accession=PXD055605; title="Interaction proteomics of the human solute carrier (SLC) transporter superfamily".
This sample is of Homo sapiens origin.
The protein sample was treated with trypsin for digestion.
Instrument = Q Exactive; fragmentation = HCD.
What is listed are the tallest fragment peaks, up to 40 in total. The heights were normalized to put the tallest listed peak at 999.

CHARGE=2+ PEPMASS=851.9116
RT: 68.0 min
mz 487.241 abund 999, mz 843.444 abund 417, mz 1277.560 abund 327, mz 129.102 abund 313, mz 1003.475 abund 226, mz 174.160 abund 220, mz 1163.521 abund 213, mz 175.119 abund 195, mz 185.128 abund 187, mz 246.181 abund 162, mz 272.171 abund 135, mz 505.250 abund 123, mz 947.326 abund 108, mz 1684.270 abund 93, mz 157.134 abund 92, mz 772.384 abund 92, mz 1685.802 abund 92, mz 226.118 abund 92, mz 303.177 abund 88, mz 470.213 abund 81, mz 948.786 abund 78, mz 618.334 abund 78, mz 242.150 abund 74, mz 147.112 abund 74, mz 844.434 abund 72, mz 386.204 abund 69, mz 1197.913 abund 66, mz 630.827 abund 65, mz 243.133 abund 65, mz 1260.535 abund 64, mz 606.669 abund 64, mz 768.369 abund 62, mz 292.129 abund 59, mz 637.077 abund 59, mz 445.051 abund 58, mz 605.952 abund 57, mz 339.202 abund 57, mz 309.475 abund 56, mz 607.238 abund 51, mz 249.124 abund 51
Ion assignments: 175.119 = y1, 303.177 = y2, 505.250 = y3, 618.334 = y4, 843.444 = y6, 1003.475 = y7, 185.128 = b2, 487.241 = y3-H2O, 157.134 = a2, 339.202 = internal PQL
Proposed peptide: LALQNC(cam)C(cam)PQLW(ox)QR
Reliability: 90%
Modifications: carbamidomethylation on C6, carbamidomethylation on C7 and oxidation on W11
Molecular formula: C72H115N23O21S2
Monoisotopic mass: 1701.8079 Da
Error: +0.4 ppm
Share of listed intensity explained: 44%
Cleavages seen: 7 of 12